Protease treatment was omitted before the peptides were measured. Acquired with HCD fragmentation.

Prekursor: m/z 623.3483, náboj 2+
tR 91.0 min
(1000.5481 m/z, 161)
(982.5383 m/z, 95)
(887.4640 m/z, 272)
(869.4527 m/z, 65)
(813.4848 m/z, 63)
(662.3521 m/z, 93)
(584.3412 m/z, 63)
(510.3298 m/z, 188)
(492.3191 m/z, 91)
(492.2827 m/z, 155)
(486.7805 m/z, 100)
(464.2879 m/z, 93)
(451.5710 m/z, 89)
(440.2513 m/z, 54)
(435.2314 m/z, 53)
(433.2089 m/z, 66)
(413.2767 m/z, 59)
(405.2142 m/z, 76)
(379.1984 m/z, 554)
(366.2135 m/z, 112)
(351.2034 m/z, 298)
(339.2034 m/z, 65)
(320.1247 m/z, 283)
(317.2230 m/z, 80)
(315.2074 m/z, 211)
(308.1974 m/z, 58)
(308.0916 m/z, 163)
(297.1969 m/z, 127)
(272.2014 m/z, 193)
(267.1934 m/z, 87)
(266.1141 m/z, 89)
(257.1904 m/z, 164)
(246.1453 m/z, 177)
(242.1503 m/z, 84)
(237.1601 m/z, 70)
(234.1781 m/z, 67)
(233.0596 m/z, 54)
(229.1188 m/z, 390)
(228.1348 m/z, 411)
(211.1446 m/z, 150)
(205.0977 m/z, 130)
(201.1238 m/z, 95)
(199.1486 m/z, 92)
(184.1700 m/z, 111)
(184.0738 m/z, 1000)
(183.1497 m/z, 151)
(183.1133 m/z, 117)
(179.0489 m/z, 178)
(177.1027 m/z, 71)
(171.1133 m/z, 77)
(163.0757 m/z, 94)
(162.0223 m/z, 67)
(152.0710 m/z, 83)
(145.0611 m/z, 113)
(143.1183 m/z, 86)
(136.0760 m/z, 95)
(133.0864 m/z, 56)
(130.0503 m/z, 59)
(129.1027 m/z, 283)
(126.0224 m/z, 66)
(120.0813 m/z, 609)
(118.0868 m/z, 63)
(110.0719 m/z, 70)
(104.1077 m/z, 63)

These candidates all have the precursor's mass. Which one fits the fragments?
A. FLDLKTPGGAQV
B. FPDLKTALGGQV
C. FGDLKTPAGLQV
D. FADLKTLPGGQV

The answer is C, FGDLKTPAGLQV. How many b and y ions does each candidate match? 3 for A, 3 for B, 10 for C and 3 for D.

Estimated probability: 0.99
Fragment assignments: y(1) (118.0868); y(2) (246.1453); y(6) (584.3412); y(8) (813.4848); b(2) (205.0977); b(3) (320.1247); b(4) (433.2089); b(6) (662.3521); b(9) (887.4640); b(10) (1000.5481); y(2)-H2O (228.1348); y(2)-NH3 (229.1188); b(9)-H2O (869.4527); b(9)-H2O 2+ (435.2314); b(10)-H2O (982.5383); a(2) (177.1027); a(4) (405.2142); int AGL (242.1503); int PAGL (339.2034); imm F (120.0813)